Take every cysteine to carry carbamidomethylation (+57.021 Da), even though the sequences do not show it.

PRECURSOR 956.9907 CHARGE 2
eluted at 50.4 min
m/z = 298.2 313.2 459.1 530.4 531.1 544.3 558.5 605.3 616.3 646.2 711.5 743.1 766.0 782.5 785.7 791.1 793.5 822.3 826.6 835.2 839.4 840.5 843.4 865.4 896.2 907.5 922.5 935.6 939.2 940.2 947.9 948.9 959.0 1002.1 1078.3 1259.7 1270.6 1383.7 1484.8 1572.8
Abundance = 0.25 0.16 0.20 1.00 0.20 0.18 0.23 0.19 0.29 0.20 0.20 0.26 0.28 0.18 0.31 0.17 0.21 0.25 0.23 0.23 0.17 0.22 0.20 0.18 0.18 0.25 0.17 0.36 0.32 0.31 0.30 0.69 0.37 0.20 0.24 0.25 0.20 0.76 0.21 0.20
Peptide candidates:
1) LRAPSEGETVVEDAVQGR [strong, 90%]
PTMs: none
Molecular formula: C79H133N25O30
Calculated monoisotopic mass: 1911.9650 Da
Matched intensity: 39%
Bonds covered: 6 of 17
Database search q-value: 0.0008
Protein: Glutamate--tRNA ligase 1 (gltX1, A9W910)
Species: Methylorubrum extorquens
Precursor neutral mass: 1911.967 Da
Order not shown by the fragments: L1-A3, P4-E6, T9-D13, V15-R18
Annotated peaks: y_4 459.1; y_5 530.4; y_12 1259.7; y_15 1572.8; b_7 711.5; b_8 840.5; b_13 1383.7; a_3 313.2; b_8-H2O or y_16²⁺ 822.3; prec-H2O²⁺ 947.9; prec-NH3²⁺ 948.9

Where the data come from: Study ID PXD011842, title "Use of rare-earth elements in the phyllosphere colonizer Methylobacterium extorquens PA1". The sample was prepared from Methylorubrum extorquens PA1. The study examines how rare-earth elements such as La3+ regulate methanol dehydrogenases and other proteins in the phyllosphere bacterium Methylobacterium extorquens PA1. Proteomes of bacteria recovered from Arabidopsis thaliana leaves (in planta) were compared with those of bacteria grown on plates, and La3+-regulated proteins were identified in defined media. Recorded for this sample: strain: PA1; material: bacterial cells. Enzyme used for proteolysis: trypsin. Spectra from Orbitrap Fusion, fragmentation method HCD. MS2 resolution: low (0.5 m/z tolerance).